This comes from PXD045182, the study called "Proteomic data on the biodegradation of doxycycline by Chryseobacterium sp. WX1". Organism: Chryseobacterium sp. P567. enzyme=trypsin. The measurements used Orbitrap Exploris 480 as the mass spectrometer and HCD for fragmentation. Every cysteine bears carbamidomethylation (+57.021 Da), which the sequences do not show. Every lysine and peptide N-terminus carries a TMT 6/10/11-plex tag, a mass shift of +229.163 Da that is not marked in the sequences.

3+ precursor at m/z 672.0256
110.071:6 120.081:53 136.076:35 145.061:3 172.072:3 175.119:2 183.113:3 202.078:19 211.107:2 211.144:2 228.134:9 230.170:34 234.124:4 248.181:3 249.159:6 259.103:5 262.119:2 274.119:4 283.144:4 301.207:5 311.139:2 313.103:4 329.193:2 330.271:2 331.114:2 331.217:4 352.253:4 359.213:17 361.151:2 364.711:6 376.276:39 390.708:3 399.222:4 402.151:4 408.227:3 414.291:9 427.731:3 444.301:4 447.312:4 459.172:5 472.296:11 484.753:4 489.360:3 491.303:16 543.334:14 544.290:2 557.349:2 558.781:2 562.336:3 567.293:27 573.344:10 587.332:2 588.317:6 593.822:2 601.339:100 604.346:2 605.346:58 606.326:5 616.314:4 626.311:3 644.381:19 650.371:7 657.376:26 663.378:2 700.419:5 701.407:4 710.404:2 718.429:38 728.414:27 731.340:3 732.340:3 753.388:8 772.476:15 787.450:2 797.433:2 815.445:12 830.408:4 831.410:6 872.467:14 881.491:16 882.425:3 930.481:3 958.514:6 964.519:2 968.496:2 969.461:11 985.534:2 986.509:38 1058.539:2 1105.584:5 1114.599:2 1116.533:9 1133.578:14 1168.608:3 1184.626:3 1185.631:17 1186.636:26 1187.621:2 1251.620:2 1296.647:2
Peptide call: ALENASGNFYINDK 99%
Mods: only the fixed ones
Chemical formula: C84[13C]8H142N20[15N]2O28
Precursor mass error: -1.2 ppm
Intensity explained: 53%
Bonds covered: 13 of 13
Order not shown by the fragments: none
Labelled peaks: imm(F) at 120.081, imm(Y) at 136.076, SG internal at 145.061, GN internal at 172.072, IN internal at 228.134, whole tag at 230.170, NF-CO internal at 234.124, SGN internal at 259.103, NF internal at 262.119, FY-CO internal at 283.144, b1 at 301.207, FY internal at 311.139, y1 at 376.276, b2 at 414.291, y2 at 491.303, b3 at 543.334, y3-H2O at 587.332, y3-NH3 at 588.317, y3 at 605.346, b4 at 657.376, y4-H2O at 700.419, y4-NH3 at 701.407, b5-H2O at 710.404, y4 at 718.429, b5 at 728.414, a6 at 787.450, b6-H2O at 797.433, b6 at 815.445, b7 at 872.467, y5 at 881.491, a8 at 958.514, b8-H2O at 968.496, b8 at 986.509, a9 at 1105.584, b9 at 1133.578, b10 at 1296.647